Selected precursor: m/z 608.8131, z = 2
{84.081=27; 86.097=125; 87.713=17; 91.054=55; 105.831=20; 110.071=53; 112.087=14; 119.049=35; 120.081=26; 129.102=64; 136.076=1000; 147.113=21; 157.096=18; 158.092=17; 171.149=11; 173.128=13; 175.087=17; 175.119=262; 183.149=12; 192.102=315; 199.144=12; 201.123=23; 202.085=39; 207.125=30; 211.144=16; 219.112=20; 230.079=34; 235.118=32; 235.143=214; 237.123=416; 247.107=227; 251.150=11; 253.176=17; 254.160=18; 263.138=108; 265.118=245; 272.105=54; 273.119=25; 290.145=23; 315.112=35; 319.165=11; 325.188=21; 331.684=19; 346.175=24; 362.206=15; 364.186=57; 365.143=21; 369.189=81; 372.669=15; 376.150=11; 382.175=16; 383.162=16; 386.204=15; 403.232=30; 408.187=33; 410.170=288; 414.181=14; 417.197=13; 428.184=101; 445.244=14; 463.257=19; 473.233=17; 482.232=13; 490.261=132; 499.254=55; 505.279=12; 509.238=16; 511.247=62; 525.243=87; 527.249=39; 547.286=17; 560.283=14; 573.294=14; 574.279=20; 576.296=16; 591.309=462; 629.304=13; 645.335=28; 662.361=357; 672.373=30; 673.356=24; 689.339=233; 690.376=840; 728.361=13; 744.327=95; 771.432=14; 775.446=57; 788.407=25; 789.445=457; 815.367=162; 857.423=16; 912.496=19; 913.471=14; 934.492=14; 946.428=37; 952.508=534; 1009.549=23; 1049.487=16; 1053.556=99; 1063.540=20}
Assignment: YTYVVTSLDR
Estimated probability: 99%
Molecular formula: C55H85N13O18
Precursor error: -1.6 ppm
Bond coverage: 9 of 9
Protein match: YngK protein (yngK, D8DXW0)
Protein's organism: Segatella baroniae
Neutral mass: 1215.612 Da
Ions assigned: immonium L/I (86.097) | immonium R-NH3 (112.087) | immonium Y (136.076) | y(1)-NH3 (158.092) | internal VV-CO (171.149) | internal VT-CO (173.128) | y(1) (175.119) | internal VV (199.144) | internal VT (201.123) | internal YV-CO (235.143) | a(2) (237.123) | b(2)-H2O (247.107) | internal YV (263.138) | b(2) (265.118) | y(2)-NH3 (273.119) | y(2) (290.145) | internal TYV-H2O (346.175) | internal YVV (362.206) | internal TYV (364.186) | y(3)-NH3 (386.204) | y(3) (403.232) | b(3)-H2O (410.170) | internal TSLD (417.197) | b(3) (428.184) | internal TYVV (463.257) | y(4)-NH3 (473.233) | y(4) (490.261) | a(4) (499.254) | b(4)-H2O (509.238) | b(4) (527.249) | y(5)-H2O (573.294) | y(5)-NH3 (574.279) | y(5) (591.309) | y(6)-H2O (672.373) | y(6)-NH3 (673.356) | y(6) (690.376) | y(7)-H2O (771.432) | y(7) (789.445) | y(8)-H2O (934.492) | y(8) (952.508) | y(9) (1053.556)

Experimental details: Organism: Segatella baroniae B14. Sample conditions: strain: B14; material: cells; medium: M2-B. enzyme=trypsin. Note that the data were acquired on Q Exactive HF with HCD fragmentation.